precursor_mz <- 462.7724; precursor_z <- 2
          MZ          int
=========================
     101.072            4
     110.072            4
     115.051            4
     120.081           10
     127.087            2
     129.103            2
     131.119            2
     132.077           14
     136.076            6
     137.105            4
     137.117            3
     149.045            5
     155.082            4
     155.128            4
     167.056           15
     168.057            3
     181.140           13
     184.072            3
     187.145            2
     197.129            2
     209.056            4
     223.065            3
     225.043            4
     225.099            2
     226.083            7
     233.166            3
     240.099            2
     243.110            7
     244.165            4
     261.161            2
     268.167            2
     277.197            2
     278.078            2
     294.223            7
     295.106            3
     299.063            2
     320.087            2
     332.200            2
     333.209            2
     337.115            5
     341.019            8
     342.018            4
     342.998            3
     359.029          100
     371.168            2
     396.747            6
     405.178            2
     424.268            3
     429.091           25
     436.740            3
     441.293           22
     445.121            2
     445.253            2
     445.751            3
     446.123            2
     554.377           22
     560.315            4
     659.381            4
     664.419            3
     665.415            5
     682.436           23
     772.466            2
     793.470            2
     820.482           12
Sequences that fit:
  NQQIFLR[Label:13C(6)] 99%
Modifications: a heavy SILAC label on R7 | Calculated monoisotopic mass: 923.5284 Da | Error: +2.0 ppm | Share of listed intensity explained: 31%
Fragment annotation: 181.14 y1 | 294.22 y2 | 441.29 y3 | 554.38 y4 | 682.44 y5 | 243.11 b2 | 371.17 b3 | 277.20 y2-NH3 | 424.27 y3-NH3 | 665.42 y5-NH3 | 333.21 y5-NH3(2+) | 793.47 y6-NH3 | 225.10 b2-H2O | 226.08 b2-NH3 | 101.07 immonium Q | 120.08 immonium F

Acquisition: Organism: Homo sapiens. Conditions of this sample: strain: SNU-16; material: cells; health: stomach cancer; fraction: fraction 6. The peptides come from proteins digested with trypsin. Measured on Q Exactive (HCD).